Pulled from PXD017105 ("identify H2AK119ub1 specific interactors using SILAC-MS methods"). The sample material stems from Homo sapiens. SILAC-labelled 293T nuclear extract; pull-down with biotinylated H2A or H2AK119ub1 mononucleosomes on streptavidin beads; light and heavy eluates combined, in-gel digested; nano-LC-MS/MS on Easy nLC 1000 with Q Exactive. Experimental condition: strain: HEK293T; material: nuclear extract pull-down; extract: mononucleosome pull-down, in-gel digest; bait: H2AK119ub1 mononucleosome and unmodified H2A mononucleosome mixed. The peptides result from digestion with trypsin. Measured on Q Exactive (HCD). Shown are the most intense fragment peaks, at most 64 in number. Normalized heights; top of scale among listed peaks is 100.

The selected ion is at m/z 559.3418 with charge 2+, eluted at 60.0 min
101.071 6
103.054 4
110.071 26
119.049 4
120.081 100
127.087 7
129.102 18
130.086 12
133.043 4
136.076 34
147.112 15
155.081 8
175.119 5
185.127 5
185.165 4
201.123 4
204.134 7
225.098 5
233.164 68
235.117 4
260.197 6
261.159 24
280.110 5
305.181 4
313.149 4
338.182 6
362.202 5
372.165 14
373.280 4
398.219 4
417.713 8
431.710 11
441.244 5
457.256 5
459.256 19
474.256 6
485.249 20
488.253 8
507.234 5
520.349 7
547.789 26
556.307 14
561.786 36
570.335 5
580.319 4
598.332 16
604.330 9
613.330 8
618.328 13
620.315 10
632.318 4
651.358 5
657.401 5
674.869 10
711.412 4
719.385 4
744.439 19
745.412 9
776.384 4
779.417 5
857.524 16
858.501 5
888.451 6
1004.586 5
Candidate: LFISHFLLK (very high, 99%)
Modified residues: none; Monoisotopic mass: 1116.6696 Da; Explained intensity: 54%; Protein match: Nucleolar MIF4G domain-containing protein 1 (NOM1, Q5C9Z4); Organism: Homo sapiens; Residues the ladder does not order: none
Assigned peaks: y1 = 147.112; y2 = 260.197; y3 = 373.280; y4 = 520.349; y5 = 657.401; y6 = 744.439; y7 = 857.524; y8 = 1004.586; b2 = 261.159; b5 = 598.332; b6 = 745.412; y1-H2O = 129.102; y1-NH3 = 130.086; b5-H2O = 580.319; a2 = 233.164; int. IS = 201.123; int. SH = 225.098; int. ISH = 338.182; int. SHF = 372.165; int. HFL = 398.219; int. FISH = 485.249; H immonium = 110.071; F immonium = 120.081